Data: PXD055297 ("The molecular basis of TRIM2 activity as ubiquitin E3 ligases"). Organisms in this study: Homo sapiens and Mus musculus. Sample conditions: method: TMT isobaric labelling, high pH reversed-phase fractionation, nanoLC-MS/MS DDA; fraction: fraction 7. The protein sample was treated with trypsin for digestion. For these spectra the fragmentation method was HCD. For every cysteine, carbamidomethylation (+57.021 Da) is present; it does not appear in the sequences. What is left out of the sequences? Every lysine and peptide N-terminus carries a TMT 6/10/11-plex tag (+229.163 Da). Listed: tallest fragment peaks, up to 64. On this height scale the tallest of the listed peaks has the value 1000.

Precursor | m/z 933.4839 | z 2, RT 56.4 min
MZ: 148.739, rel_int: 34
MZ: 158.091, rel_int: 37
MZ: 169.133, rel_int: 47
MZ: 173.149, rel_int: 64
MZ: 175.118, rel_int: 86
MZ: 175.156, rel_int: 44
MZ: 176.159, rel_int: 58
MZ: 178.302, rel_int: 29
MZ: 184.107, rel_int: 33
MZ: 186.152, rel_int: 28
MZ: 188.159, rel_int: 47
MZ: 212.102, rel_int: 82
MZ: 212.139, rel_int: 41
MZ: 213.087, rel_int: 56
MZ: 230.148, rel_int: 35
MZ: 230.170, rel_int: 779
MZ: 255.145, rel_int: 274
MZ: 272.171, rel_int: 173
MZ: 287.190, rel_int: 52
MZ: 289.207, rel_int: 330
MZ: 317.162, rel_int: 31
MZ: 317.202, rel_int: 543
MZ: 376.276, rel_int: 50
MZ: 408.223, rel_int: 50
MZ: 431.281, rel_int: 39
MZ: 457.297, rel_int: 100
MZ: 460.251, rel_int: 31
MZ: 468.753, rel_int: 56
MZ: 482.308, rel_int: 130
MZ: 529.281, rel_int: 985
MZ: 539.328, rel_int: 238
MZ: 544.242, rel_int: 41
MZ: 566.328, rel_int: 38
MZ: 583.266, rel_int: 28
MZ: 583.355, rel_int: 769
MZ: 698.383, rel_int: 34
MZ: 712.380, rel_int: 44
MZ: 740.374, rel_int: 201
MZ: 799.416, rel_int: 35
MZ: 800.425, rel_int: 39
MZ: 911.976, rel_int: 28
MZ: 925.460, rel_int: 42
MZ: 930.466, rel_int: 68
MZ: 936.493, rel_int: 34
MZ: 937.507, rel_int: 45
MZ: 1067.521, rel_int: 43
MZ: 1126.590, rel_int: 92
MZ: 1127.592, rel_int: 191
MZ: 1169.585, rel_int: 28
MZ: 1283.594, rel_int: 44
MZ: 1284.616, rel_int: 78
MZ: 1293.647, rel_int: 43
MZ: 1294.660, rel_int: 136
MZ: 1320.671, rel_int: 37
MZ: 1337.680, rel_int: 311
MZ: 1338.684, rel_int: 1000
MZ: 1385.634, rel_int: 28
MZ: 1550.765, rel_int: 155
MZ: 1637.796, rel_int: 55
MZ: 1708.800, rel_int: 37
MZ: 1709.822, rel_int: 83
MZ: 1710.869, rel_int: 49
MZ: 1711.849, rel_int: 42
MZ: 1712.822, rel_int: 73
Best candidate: SPDPNPVMTDTPIPR [confident, 99%]
Formula: C78[13C]4H133N20[15N]O26S
Calculated mass: 1864.9556 Da
Precursor error: -1.3 ppm
From protein: Neogenin (Neo1, P97798)
Observed mass: 1864.953 Da
Peak identities: y1 +R at 175.118 | y2 +P at 272.171 | y4 +PI at 482.308 | y5 +T at 583.355 | y6 +D at 698.383 | y8 +MT at 930.466 | y10 +PV at 1126.590 | y12 +PN at 1337.680 | b1 +S at 317.202 | b3 +PD at 529.281 | b5 +PN at 740.374 | b7 +PV at 936.493 | b8 +M at 1067.521 | b10 +TD at 1283.594 | y1-NH3 at 158.091 | y2-NH3 at 255.145 | y5-NH3 at 566.328 | y12-NH3 at 1320.671 | a1 at 289.207 | a5 at 712.380 | int PN-CO at 184.107 | int PN at 212.102 | int PD at 213.087 | int PNPV at 408.223 | int PVMTD at 544.242 | intact tag at 230.170